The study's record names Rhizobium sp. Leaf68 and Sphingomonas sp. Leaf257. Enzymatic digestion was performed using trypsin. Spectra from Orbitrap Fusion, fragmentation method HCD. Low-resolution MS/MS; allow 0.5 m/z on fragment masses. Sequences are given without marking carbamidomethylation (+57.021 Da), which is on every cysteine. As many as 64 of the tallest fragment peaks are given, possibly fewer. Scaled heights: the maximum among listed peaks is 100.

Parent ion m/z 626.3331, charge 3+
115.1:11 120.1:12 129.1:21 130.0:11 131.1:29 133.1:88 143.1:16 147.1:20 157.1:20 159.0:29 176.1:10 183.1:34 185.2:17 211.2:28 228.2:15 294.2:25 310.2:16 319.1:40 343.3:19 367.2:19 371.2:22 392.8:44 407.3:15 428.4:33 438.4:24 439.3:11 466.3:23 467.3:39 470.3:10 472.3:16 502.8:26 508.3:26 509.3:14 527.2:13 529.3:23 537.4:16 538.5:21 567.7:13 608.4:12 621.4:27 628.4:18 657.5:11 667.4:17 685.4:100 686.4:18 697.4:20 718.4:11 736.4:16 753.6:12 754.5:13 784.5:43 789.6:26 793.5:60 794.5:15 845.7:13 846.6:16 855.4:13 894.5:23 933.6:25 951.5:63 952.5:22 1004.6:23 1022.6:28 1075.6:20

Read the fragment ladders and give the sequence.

The precursor has m/z 626.3331 and charge 3+, which gives a neutral mass of 1875.977 Da.

y-ion ladder, read starting at the C-terminus, from H2O plus a proton (19.018):
y1 147.1: +128.1 = K/Q
y2 294.2: +147.1 = F
y3 407.3: +113.1 = L/I
y4 508.3: +101.0 = T
y5 621.4: +113.1 = L/I
y6 736.4: +115.0 = D
y7 793.5: +57.1 = G
y8 894.5: +101.0 = T
y9 951.5: +57.0 = G
y10 1022.6: +71.1 = A
Remaining mass between the last y ion and MH+: 854.4 = an open gap

b series, N-terminal end first, starting from the mass of a proton (1.007):
b2 159.0: +158.0 = maybe A + S, or G + T; order not shown
b3 319.1: +160.1 = C(+57.02)
b5 529.3: +210.2 = maybe L/I + P; order not shown
b6 628.4: +99.1 = V
b 784.5: +156.1 = maybe R, or G + V; order not shown
b 855.4: +70.9 = A

Putting the steps together: [158.0 Da]C[210.2 Da]V[156.1 Da]AAGTGDLTLF(K/Q). This is not a full sequence. Each L may be isoleucine.

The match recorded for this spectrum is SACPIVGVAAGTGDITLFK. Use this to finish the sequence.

Gap 158.0 -> SA (158.069)
Gap 210.2 -> PI (210.137)
Gap 156.1 -> GV (156.090)
Calculated mass 1875.976 Da; observed 1875.977 Da.

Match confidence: very high
Peak labels:
120.1,imm. F
129.1,y1-H2O
131.1,a2
147.1,y1
159.0,b2
294.2,y2
319.1,b3
392.8,b8^2
407.3,y3
428.4,b9^2
467.3,y9-H2O^2
508.3,y4
529.3,b5
621.4,y5
628.4,b6
685.4,b7 or b15^2
718.4,y6-H2O
736.4,y6
784.5,b8
793.5,y7
794.5,y7+i
855.4,b9
894.5,y8
951.5,y9
952.5,y9+i
1022.6,y10